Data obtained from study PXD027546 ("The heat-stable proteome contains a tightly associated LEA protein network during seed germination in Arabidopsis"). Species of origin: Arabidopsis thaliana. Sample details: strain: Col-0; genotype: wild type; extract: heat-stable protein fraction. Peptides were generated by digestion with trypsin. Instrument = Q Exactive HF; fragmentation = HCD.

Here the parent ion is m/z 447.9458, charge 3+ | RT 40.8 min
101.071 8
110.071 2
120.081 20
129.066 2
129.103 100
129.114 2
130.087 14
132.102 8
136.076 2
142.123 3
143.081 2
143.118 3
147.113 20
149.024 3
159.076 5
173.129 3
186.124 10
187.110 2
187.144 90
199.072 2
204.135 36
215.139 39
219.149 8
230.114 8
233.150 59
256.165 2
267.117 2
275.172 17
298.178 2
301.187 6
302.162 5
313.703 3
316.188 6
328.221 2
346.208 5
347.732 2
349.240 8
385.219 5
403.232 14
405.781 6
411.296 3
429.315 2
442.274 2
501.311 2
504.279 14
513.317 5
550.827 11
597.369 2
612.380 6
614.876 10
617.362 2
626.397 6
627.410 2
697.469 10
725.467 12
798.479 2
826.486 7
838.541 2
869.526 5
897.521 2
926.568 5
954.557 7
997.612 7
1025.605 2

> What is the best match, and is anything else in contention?
IKLRDVLTGAAGK
Probability correct: 99%

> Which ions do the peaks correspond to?
y1-18 (129.103); Imm-R (129.114); y1-17 (130.087); y1 (147.113); y2-18 (186.124); y2-17 (187.110); y2 (204.135); TGA internal (230.114); y3 (275.172); b5^2 (313.703); y4 (346.208); LRD internal (385.219); y5 (403.232); parent-17^3 (442.274); y6 (504.279); KLRD internal (513.317); y11^2 (550.827); y12^2 (614.876); y7 (617.362); b5 (626.397); a6 (697.469); b6 (725.467); b7 (838.541)

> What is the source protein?
Late embryogenesis abundant protein 32 (ECP31, Q9LJ95), residues 195 to 207 (shared; other genes: 2).

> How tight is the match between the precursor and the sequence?
Using the theoretical m/z of 447.9453, one obtains an error of +1.2 ppm.